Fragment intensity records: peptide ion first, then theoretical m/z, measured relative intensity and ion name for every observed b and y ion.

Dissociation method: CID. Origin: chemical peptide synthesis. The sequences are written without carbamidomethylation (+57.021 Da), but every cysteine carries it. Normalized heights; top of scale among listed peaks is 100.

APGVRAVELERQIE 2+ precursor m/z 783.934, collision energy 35
261.1445 4 y2
325.1870 4 b4
389.2031 2 y3
390.7218 1 b8^2+
447.2638 5 b9^2+
458.7404 1 y7^2+
481.2881 17 b5
508.2746 2 y8^2+
511.7851 11 b10^2+
543.7931 2 y9^2+
545.3042 68 y4
552.3253 10 b6
589.8356 73 b11^2+
621.8437 11 y10^2+
651.3937 28 b7
653.8649 91 b12^2+
671.3779 12 y11^2+
674.3468 13 y5
699.8886 82 y12^2+
710.4070 100 b13^2+
748.4150 20 y13^2+
787.4308 17 y6
893.5203 24 b9
916.4734 21 y7
1015.5419 22 y8
1022.5629 88 b10
1086.5790 55 y9
1178.6641 5 b11

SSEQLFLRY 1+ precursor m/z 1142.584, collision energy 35
432.1725 4 b4
451.2664 4 y3
545.2566 8 b5
598.3348 6 y4
692.3250 10 b6
711.4188 8 y5
805.4091 8 b7
839.4774 100 y6
961.5101 53 b8
968.5200 6 y7
1055.5520 2 y8

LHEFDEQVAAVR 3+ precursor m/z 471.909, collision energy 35
175.1190 2 y1
208.6344 2 y4^2+
251.1503 1 b2
258.1686 10 y5^2+
274.1874 8 y2
322.1979 5 y6^2+
345.2245 28 y3
386.7192 8 y7^2+
416.2616 100 y4
444.2327 2 y8^2+
450.1983 55 b7^2+
499.7325 74 b8^2+
515.3300 31 y5
527.2612 1 b4
535.2511 31 b9^2+
570.7697 10 b10^2+
620.3038 2 b11^2+
642.2882 4 b5
643.3886 5 y6
771.3308 7 b6
772.4312 3 y7
899.3893 18 b7
998.4578 2 b8

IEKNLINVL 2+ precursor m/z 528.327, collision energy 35
231.1703 17 y2
243.1339 14 b2
299.6816 1 b5^2+
345.2133 20 y3
356.2236 3 b6^2+
371.2289 3 b3
407.2633 6 y7^2+
413.2451 13 b7^2+
458.2973 18 y4
462.7793 100 b8^2+
471.7846 20 y8^2+
485.2718 11 b4
571.3813 2 y5
598.3559 19 b5
685.4243 3 y6
711.4399 51 b6
813.5193 31 y7
825.4828 32 b7
924.5513 13 b8
942.5618 5 y8

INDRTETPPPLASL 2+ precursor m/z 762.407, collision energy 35
499.2623 2 b4
500.3079 3 y5
512.7565 2 b9^2+
561.2829 4 b10^2+
591.3299 2 y11^2+
597.3607 12 y6
600.3100 2 b5
617.8250 19 b11^2+
648.8433 5 y12^2+
653.3435 63 b12^2+
694.4134 100 y7
696.8595 60 b13^2+
705.8648 9 y13^2+
729.3526 18 b6
795.4611 12 y8
830.4003 92 b7
924.5037 2 y9
927.4531 3 b8
1024.5059 3 b9
1025.5514 3 y10
1234.6426 7 b11
1296.6794 3 y12
1305.6797 3 b12

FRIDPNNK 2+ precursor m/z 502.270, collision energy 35
261.1557 2 y2
304.1768 2 b2
429.2169 1 b7^2+
472.2514 83 y4
532.2878 100 b4
700.3624 1 y6
743.3835 5 b6
857.4265 4 b7

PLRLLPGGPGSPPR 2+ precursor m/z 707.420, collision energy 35
211.1441 2 b2
272.1717 2 y2
334.1797 1 y7^2+
367.2452 16 b3
369.2245 12 y3
402.7581 1 b8^2+
411.2169 2 y9^2+
451.2845 1 b9^2+
456.2565 3 y4
479.7953 3 b10^2+
480.3293 7 b4
523.3113 3 b11^2+
524.3009 1 y11^2+
571.8376 3 b12^2+
593.4133 35 b5
602.3515 18 y12^2+
610.3307 8 y6
620.3641 2 b13^2+
658.8935 8 y13^2+
667.3522 7 y7
690.4661 27 b6
724.3737 5 y8
747.4875 4 b7
804.5090 14 b8
821.4265 100 y9
901.5618 2 b9
934.5105 22 y10
958.5833 5 b10
1045.6152 30 b11
1047.5946 38 y11
1142.6681 2 b12
1239.7208 3 b13

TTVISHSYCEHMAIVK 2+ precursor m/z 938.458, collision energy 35
302.1711 3 b3
359.2653 5 y3
415.2551 2 b4
430.3024 9 y4
502.2871 2 b5
561.3429 8 y5
619.2888 2 y10^2+
639.3461 9 b6
658.2904 18 b11^2+
687.8183 22 y11^2+
698.4018 16 y6
723.8107 31 b12^2+
726.3781 12 b7
731.3343 36 y12^2+
759.3292 100 b13^2+
787.8763 36 y13^2+
815.8713 85 b14^2+
827.4444 7 y7
837.4105 23 y14^2+
865.4055 85 b15^2+
887.9344 4 y15^2+
889.4414 7 b8
987.4750 20 y8
1049.4720 4 b9
1150.5383 36 y9
1178.5146 16 b10
1237.5704 67 y10
1315.5736 17 b11
1374.6293 32 y11
1446.6140 13 b12
1461.6614 38 y12
1517.6511 13 b13
1574.7454 5 y13
1630.7352 11 b14
1729.8036 1 b15

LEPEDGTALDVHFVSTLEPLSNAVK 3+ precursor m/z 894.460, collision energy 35
641.2777 7 b6
728.4301 10 y7
762.3724 3 b14^2+
820.9540 17 y15^2+
856.4123 13 b16^2+
857.4727 10 y8
878.4674 7 y16^2+
935.0095 7 y17^2+
970.5568 10 y9
977.4756 7 b18^2+
1049.5626 17 y20^2+
1071.6045 7 y10
1107.0760 10 y21^2+
1158.6365 7 y11
1220.1238 100 y23^2+

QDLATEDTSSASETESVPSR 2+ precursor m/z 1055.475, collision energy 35
357.1768 4 b3
359.2037 100 y3
428.2140 4 b4
458.2722 12 y4
529.2617 2 b5
545.3042 26 y5
658.3043 3 b6
674.3468 16 y6
773.3312 10 b7
775.3945 33 y7
841.8712 1 y16^2+
874.3788 6 b8
877.3898 2 y17^2+
904.4371 18 y8
933.9318 4 y18^2+
961.4109 6 b9
991.4691 74 y9
1048.4429 2 b10
1062.5062 14 y10
1119.4800 10 b11
1149.5382 37 y11
1206.5121 4 b12
1236.5702 32 y12
1335.5547 7 b13
1337.6179 30 y13
1436.6023 4 b14
1452.6449 28 y14
1565.6449 9 b15
1581.6875 15 y15
1652.6770 5 b16
1682.7351 19 y16
1751.7454 47 b17
1753.7722 11 y17
1848.7981 1 b18
1866.8563 1 y18

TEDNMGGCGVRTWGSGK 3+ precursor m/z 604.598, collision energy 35
231.0975 6 b2
346.1245 3 b3
396.2116 2 y7^2+
460.1674 1 b4
474.2565 2 y9^2+
554.2719 2 y10^2+
582.7826 9 y11^2+
589.2399 1 b11^2+
591.2079 4 b5
611.2933 15 y12^2+
676.8135 12 y13^2+
733.8350 17 y14^2+
791.4158 100 y7
855.8698 4 y16^2+